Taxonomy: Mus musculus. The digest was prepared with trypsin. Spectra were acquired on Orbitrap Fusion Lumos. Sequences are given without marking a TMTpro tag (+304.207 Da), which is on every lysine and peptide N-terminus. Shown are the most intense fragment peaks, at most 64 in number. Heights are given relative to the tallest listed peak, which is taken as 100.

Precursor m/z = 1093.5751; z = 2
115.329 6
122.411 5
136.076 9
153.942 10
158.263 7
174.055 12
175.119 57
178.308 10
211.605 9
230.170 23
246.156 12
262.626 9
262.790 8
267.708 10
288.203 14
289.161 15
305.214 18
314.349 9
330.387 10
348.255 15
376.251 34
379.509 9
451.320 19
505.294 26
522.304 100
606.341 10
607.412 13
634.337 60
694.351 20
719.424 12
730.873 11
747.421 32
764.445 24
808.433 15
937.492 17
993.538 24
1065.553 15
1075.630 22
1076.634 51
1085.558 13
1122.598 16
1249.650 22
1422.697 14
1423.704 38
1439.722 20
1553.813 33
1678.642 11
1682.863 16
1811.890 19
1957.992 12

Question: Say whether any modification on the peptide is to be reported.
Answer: Yes - oxidation to kynurenine on W5.

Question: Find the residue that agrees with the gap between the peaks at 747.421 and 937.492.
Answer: Taking the difference yields 190.071, in agreement with tryptophan (W) with oxidation to kynurenine, residue mass 190.074.

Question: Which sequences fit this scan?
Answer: AEEIW(+3.99)QQSVIGDYLAR (0.90)

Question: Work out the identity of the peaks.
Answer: 175.119: y1 +R | 246.156: y2 +A | 522.304: y4 +YL | 694.351: y6 +GD | 993.538: y9 +SVI | 1249.650: y11 +QQ | 1439.722: y12 +W(+3.99) | 376.251: b1 +A | 505.294: b2 +E | 634.337: b3 +E | 747.421: b4 +I | 937.492: b5 +W(+3.99) | 1065.553: b6 +Q | 1422.697: y12-NH3 | 348.255: a1 | 606.341: a3 | 719.424: a4 | 136.076: imm(Y) | 305.214: intact tag